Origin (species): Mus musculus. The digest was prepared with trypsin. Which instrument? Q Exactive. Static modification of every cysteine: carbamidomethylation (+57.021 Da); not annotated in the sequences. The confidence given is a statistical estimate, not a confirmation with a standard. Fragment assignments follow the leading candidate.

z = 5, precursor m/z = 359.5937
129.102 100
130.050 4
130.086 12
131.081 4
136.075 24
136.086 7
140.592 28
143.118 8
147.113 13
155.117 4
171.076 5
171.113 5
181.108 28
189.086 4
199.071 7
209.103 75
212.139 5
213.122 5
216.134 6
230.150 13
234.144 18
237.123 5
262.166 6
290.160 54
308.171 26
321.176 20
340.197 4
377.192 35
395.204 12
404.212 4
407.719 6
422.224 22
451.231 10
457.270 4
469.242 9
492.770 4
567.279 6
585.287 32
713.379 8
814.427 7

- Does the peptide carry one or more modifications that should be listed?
  None to report.

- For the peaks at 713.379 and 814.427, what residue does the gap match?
  The match is threonine (T): gap 101.048, residue mass 101.048.

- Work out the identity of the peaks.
  147.113,y1+ +K
234.144,y2+ +S
321.176,y3+ +S
422.224,y4+ +T
585.287,y5+ +Y
713.379,y6+ +K
814.427,y7+ +T
407.719,y7++
492.770,y9++ +AV
209.103,b2+ +HA
308.171,b3+ +V
395.204,b4+ +S
129.102,y1-H2O+
130.086,y1-NH3+
216.134,y2-H2O+
404.212,y4-H2O+
567.279,y5-H2O+
290.160,b3-H2O+
377.192,b4-H2O+
181.108,a2+
143.118,internal AV-CO
171.076,internal TS-H2O
171.113,internal AV
189.086,internal TS
212.139,internal TK-H2O
230.150,internal TK
136.075,imm. Y

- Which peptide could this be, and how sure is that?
  HAVSEGTKAVTKYTSSK [0.99]

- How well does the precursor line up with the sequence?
  The deviation from the calculated m/z of 359.5937 is +0.1 ppm.